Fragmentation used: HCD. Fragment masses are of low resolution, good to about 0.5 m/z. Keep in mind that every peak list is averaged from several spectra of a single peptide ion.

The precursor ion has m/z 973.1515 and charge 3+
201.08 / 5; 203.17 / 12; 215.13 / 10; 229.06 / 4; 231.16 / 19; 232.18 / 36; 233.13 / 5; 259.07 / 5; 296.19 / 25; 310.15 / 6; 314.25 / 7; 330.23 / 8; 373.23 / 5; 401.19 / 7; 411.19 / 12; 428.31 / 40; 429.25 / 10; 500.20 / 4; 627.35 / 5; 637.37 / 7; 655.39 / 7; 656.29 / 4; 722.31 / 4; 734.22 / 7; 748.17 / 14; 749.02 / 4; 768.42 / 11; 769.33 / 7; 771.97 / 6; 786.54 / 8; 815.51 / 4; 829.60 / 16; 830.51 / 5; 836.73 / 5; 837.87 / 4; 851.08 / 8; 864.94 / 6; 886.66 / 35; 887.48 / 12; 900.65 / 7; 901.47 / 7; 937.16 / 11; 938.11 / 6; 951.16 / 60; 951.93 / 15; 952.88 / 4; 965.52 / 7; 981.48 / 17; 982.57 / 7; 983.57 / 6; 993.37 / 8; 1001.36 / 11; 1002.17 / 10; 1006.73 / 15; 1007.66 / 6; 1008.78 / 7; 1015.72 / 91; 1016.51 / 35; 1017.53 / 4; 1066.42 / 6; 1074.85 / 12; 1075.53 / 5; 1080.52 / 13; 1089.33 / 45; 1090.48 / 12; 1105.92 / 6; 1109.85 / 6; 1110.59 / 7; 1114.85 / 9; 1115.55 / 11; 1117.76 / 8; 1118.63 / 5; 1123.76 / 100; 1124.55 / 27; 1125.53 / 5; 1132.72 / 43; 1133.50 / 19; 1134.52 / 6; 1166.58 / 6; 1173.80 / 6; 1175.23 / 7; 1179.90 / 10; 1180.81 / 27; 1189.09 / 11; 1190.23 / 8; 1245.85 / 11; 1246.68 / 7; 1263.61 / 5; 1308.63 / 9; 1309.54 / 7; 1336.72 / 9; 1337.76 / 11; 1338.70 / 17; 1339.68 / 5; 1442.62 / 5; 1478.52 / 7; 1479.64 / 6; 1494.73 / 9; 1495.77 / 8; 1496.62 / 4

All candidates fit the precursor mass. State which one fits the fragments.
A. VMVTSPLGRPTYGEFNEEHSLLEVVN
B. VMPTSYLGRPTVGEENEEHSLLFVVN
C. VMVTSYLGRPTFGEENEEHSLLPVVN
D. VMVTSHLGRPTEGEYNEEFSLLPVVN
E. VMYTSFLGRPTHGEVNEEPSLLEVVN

D, i.e. VMVTSHLGRPTEGEYNEEFSLLPVVN.

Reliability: 0.99
Matched peaks:
203.17,a2
215.13,y2-NH3
231.16,b2
232.18,y2
314.25,y3-NH3
330.23,b3
411.19,y4-NH3
428.31,y4
429.25,y4 iso1
655.39,b6
748.17,b14²⁺
768.42,b7
769.33,b7 iso1
829.60,b15²⁺
886.66,b16²⁺
951.16,b17²⁺
981.48,b9
982.57,b9 iso1
1006.73,b18-H2O²⁺
1015.72,b18²⁺
1075.53,y19²⁺
1089.33,b19²⁺
1123.76,b20-H2O²⁺ or y20-NH3²⁺
1132.72,b20²⁺
1179.90,b11 or b21-H2O²⁺
1189.09,b21²⁺
1245.85,b22²⁺
1308.63,b12
1309.54,b12 iso1
1494.73,b14
1495.77,b14 iso1